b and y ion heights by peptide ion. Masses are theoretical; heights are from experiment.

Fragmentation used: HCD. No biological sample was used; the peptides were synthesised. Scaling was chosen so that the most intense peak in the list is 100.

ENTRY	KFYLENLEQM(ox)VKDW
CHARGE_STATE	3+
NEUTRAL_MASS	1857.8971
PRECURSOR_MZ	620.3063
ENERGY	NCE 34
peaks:
peak_mz=205.0972 rel=34 ann=y1
peak_mz=276.1707 rel=15 ann=b2
peak_mz=320.1241 rel=36 ann=y2
peak_mz=341.1840 rel=5 ann=b5 2+
peak_mz=347.6651 rel=5 ann=y5 2+
peak_mz=398.2054 rel=2 ann=b6 2+
peak_mz=411.6944 rel=5 ann=y6 2+
peak_mz=439.2340 rel=31 ann=b3
peak_mz=448.2191 rel=90 ann=y3
peak_mz=454.7475 rel=5 ann=b7 2+
peak_mz=519.2687 rel=7 ann=b8 2+
peak_mz=547.2875 rel=48 ann=y4
peak_mz=552.3181 rel=54 ann=b4
peak_mz=656.8157 rel=5 ann=b10 2+
peak_mz=681.3607 rel=54 ann=b5
peak_mz=694.3229 rel=44 ann=y5
peak_mz=795.4036 rel=100 ann=b6
peak_mz=822.3815 rel=34 ann=y6
peak_mz=827.9109 rel=7 ann=b13 2+
peak_mz=908.4876 rel=46 ann=b7
peak_mz=951.4241 rel=20 ann=y7
peak_mz=1037.5303 rel=16 ann=b8
peak_mz=1165.5887 rel=10 ann=b9
peak_mz=1312.6241 rel=3 ann=b10
$$$$

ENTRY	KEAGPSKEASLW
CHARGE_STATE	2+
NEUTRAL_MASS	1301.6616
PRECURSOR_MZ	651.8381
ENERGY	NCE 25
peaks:
peak_mz=205.0972 rel=25 ann=y1
peak_mz=258.1448 rel=5 ann=b2
peak_mz=318.1812 rel=15 ann=y2
peak_mz=329.1819 rel=9 ann=b3
peak_mz=386.2034 rel=7 ann=b4
peak_mz=405.2133 rel=3 ann=y3
peak_mz=449.7351 rel=4 ann=b9 2+
peak_mz=476.2504 rel=2 ann=y4
peak_mz=483.2562 rel=1 ann=b5
peak_mz=493.2511 rel=7 ann=b10 2+
peak_mz=523.2693 rel=1 ann=y10 2+
peak_mz=549.7931 rel=100 ann=b11 2+
peak_mz=570.2882 rel=6 ann=b6
peak_mz=587.7906 rel=1 ann=y11 2+
peak_mz=605.2930 rel=2 ann=y5
peak_mz=698.3832 rel=8 ann=b7
peak_mz=733.3879 rel=2 ann=y6
peak_mz=827.4258 rel=4 ann=b8
peak_mz=898.4629 rel=10 ann=b9
peak_mz=917.4727 rel=7 ann=y8
peak_mz=974.4942 rel=10 ann=y9
peak_mz=985.4949 rel=13 ann=b10
peak_mz=1045.5312 rel=22 ann=y10
peak_mz=1098.5790 rel=19 ann=b11
peak_mz=1174.5739 rel=14 ann=y11
$$$$

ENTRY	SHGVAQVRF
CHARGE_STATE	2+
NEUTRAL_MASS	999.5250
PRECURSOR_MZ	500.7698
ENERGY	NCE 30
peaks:
peak_mz=166.0863 rel=2 ann=y1
peak_mz=225.0982 rel=79 ann=b2
peak_mz=282.1197 rel=17 ann=b3
peak_mz=322.1874 rel=2 ann=y2
peak_mz=381.1881 rel=8 ann=b4
peak_mz=418.2303 rel=4 ann=b8 2+
peak_mz=421.2558 rel=2 ann=y3
peak_mz=452.2252 rel=3 ann=b5
peak_mz=457.2538 rel=34 ann=y8 2+
peak_mz=549.3143 rel=4 ann=y4
peak_mz=580.2838 rel=2 ann=b6
peak_mz=620.3515 rel=22 ann=y5
peak_mz=719.4199 rel=11 ann=y6
peak_mz=776.4413 rel=100 ann=y7
$$$$

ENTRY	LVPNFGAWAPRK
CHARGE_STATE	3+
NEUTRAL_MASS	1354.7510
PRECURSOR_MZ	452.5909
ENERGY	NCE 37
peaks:
peak_mz=147.1128 rel=4 ann=y1
peak_mz=200.6370 rel=7 ann=y3 2+
peak_mz=213.1598 rel=34 ann=b2
peak_mz=236.1555 rel=4 ann=y4 2+
peak_mz=303.2139 rel=6 ann=y2
peak_mz=329.1952 rel=6 ann=y5 2+
peak_mz=364.7137 rel=4 ann=y6 2+
peak_mz=393.2245 rel=6 ann=y7 2+
peak_mz=400.2667 rel=96 ann=y3
peak_mz=466.7587 rel=7 ann=y8 2+
peak_mz=471.3038 rel=83 ann=y4
peak_mz=523.7802 rel=4 ann=y9 2+
peak_mz=572.3065 rel=9 ann=y10 2+
peak_mz=657.3831 rel=77 ann=y5
peak_mz=728.4202 rel=33 ann=y6
peak_mz=785.4417 rel=100 ann=y7
peak_mz=932.5101 rel=70 ann=y8
peak_mz=1046.5530 rel=49 ann=y9
$$$$

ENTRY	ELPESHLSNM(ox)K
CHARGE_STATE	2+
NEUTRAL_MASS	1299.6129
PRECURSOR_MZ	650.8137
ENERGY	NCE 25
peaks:
peak_mz=243.1339 rel=6 ann=b2
peak_mz=408.1911 rel=1 ann=y3
peak_mz=416.7027 rel=1 ann=y7 2+
peak_mz=495.2232 rel=4 ann=y4
peak_mz=529.7504 rel=100 ann=y9 2+
peak_mz=586.2924 rel=5 ann=y10 2+
peak_mz=608.3073 rel=3 ann=y5
peak_mz=745.3661 rel=2 ann=y6
peak_mz=806.4043 rel=1 ann=b7
peak_mz=832.3982 rel=3 ann=y7
peak_mz=961.4407 rel=1 ann=y8
peak_mz=1058.4935 rel=12 ann=y9
$$$$

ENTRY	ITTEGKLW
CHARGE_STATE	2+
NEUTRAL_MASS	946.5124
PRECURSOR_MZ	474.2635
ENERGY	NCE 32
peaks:
peak_mz=205.0972 rel=70 ann=y1
peak_mz=215.1390 rel=87 ann=b2
peak_mz=318.1812 rel=41 ann=y2
peak_mz=367.1976 rel=10 ann=y6 2+
peak_mz=445.2293 rel=4 ann=b4
peak_mz=446.2762 rel=22 ann=y3
peak_mz=503.2976 rel=90 ann=y4
peak_mz=630.3457 rel=84 ann=b6
peak_mz=632.3402 rel=61 ann=y5
peak_mz=733.3879 rel=100 ann=y6
peak_mz=743.4298 rel=6 ann=b7
peak_mz=834.4356 rel=68 ann=y7
$$$$

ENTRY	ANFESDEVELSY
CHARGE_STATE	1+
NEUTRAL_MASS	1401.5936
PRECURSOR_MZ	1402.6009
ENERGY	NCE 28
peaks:
peak_mz=182.0812 rel=3 ann=y1
peak_mz=186.0873 rel=15 ann=b2
peak_mz=269.1132 rel=8 ann=y2
peak_mz=333.1557 rel=27 ann=b3
peak_mz=382.1973 rel=4 ann=y3
peak_mz=462.1983 rel=45 ann=b4
peak_mz=511.2399 rel=4 ann=y4
peak_mz=549.2303 rel=20 ann=b5
peak_mz=610.3083 rel=3 ann=y5
peak_mz=664.2573 rel=40 ann=b6
peak_mz=739.3509 rel=3 ann=y6
peak_mz=793.2999 rel=100 ann=b7
peak_mz=892.3683 rel=93 ann=b8
peak_mz=941.4099 rel=3 ann=y8
peak_mz=1021.4109 rel=84 ann=b9
peak_mz=1134.4950 rel=35 ann=b10
peak_mz=1221.5270 rel=15 ann=b11
$$$$

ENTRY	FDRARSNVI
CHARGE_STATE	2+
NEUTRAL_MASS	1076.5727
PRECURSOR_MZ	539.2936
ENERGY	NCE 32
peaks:
peak_mz=408.2459 rel=100 ann=y7 2+
peak_mz=424.2121 rel=22 ann=b7 2+
peak_mz=473.7463 rel=11 ann=b8 2+
peak_mz=659.3835 rel=11 ann=y6
$$$$

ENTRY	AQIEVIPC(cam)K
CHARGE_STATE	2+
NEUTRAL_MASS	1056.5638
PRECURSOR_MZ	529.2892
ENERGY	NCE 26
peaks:
peak_mz=147.1128 rel=2 ann=y1
peak_mz=200.1030 rel=77 ann=b2
peak_mz=307.1435 rel=3 ann=y2
peak_mz=313.1870 rel=14 ann=b3
peak_mz=404.1962 rel=100 ann=y3
peak_mz=429.7413 rel=7 ann=y7 2+
peak_mz=442.2296 rel=6 ann=b4
peak_mz=517.2803 rel=21 ann=y4
peak_mz=541.2980 rel=13 ann=b5
peak_mz=616.3487 rel=20 ann=y5
peak_mz=654.3821 rel=6 ann=b6
peak_mz=745.3913 rel=39 ann=y6
peak_mz=858.4753 rel=67 ann=y7
peak_mz=911.4655 rel=2 ann=b8
$$$$

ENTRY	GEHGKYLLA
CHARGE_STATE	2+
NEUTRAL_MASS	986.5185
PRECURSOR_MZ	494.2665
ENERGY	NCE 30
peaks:
peak_mz=187.0713 rel=9 ann=b2
peak_mz=203.1390 rel=57 ann=y2
peak_mz=324.1302 rel=28 ann=b3
peak_mz=336.6586 rel=4 ann=b6 2+
peak_mz=381.1517 rel=7 ann=b4
peak_mz=393.2007 rel=48 ann=b7 2+
peak_mz=401.2345 rel=100 ann=y7 2+
peak_mz=449.7427 rel=80 ann=b8 2+
peak_mz=465.7558 rel=4 ann=y8 2+
peak_mz=509.2467 rel=13 ann=b5
peak_mz=607.3813 rel=2 ann=y5
peak_mz=664.4028 rel=24 ann=y6
peak_mz=672.3100 rel=22 ann=b6
peak_mz=785.3940 rel=74 ann=b7
peak_mz=801.4617 rel=13 ann=y7
peak_mz=898.4781 rel=4 ann=b8
$$$$

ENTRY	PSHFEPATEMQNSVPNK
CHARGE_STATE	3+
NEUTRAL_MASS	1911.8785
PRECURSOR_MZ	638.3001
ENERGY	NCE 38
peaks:
peak_mz=147.1128 rel=8 ann=y1
peak_mz=185.0921 rel=4 ann=b2
peak_mz=261.1557 rel=21 ann=y2
peak_mz=299.6346 rel=3 ann=b5 2+
peak_mz=322.1510 rel=11 ann=b3
peak_mz=348.1610 rel=17 ann=b6 2+
peak_mz=358.2085 rel=100 ann=y3
peak_mz=383.6796 rel=2 ann=b7 2+
peak_mz=434.2034 rel=3 ann=b8 2+
peak_mz=457.2769 rel=5 ann=y4
peak_mz=469.2194 rel=10 ann=b4
peak_mz=498.7247 rel=3 ann=b9 2+
peak_mz=544.3090 rel=6 ann=y5
peak_mz=598.2620 rel=38 ann=b5
peak_mz=658.3519 rel=8 ann=y6
peak_mz=695.3148 rel=3 ann=b6
peak_mz=766.3519 rel=11 ann=b7
peak_mz=786.4105 rel=5 ann=y7
peak_mz=867.3995 rel=6 ann=b8
peak_mz=917.4509 rel=3 ann=y8
peak_mz=996.4421 rel=13 ann=b9
peak_mz=1127.4827 rel=2 ann=b10
$$$$

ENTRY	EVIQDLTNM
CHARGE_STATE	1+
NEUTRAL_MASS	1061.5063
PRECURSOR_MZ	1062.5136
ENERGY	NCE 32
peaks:
peak_mz=229.1183 rel=100 ann=b2
peak_mz=264.1013 rel=13 ann=y2
peak_mz=342.2024 rel=42 ann=b3
peak_mz=365.1489 rel=9 ann=y3
peak_mz=470.2609 rel=25 ann=b4
peak_mz=585.2878 rel=68 ann=b5
peak_mz=698.3719 rel=13 ann=b6
peak_mz=721.3185 rel=6 ann=y6
peak_mz=799.4196 rel=11 ann=b7
$$$$

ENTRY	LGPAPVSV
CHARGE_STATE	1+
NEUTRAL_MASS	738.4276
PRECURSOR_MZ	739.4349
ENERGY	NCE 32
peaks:
peak_mz=205.1183 rel=9 ann=y2
peak_mz=268.1656 rel=27 ann=b3
peak_mz=304.1867 rel=3 ann=y3
peak_mz=339.2027 rel=16 ann=b4
peak_mz=401.2395 rel=100 ann=y4
peak_mz=436.2554 rel=9 ann=b5
peak_mz=472.2766 rel=4 ann=y5
peak_mz=535.3239 rel=16 ann=b6
peak_mz=569.3293 rel=18 ann=y6
peak_mz=622.3559 rel=4 ann=b7
peak_mz=626.3508 rel=5 ann=y7
$$$$

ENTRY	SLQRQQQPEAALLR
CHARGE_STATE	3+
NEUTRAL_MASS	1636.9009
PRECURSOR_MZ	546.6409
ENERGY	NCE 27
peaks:
peak_mz=175.1190 rel=2 ann=y1
peak_mz=201.1234 rel=13 ann=b2
peak_mz=288.2030 rel=2 ann=y2
peak_mz=307.1745 rel=2 ann=b5 2+
peak_mz=371.2037 rel=13 ann=b6 2+
peak_mz=385.2320 rel=35 ann=y7 2+
peak_mz=401.2871 rel=3 ann=y3
peak_mz=435.2330 rel=16 ann=b7 2+
peak_mz=472.3242 rel=8 ann=y4
peak_mz=483.7594 rel=1 ann=b8 2+
peak_mz=485.2831 rel=4 ann=b4
peak_mz=513.2905 rel=1 ann=y9 2+
peak_mz=543.3613 rel=23 ann=y5
peak_mz=548.2807 rel=2 ann=b9 2+
peak_mz=613.3416 rel=7 ann=b5
peak_mz=655.3704 rel=12 ann=y11 2+
peak_mz=672.4039 rel=10 ann=y6
peak_mz=719.3997 rel=44 ann=y12 2+
peak_mz=741.4002 rel=17 ann=b6
peak_mz=769.4567 rel=100 ann=y7
peak_mz=869.4588 rel=26 ann=b7
peak_mz=897.5153 rel=5 ann=y8
$$$$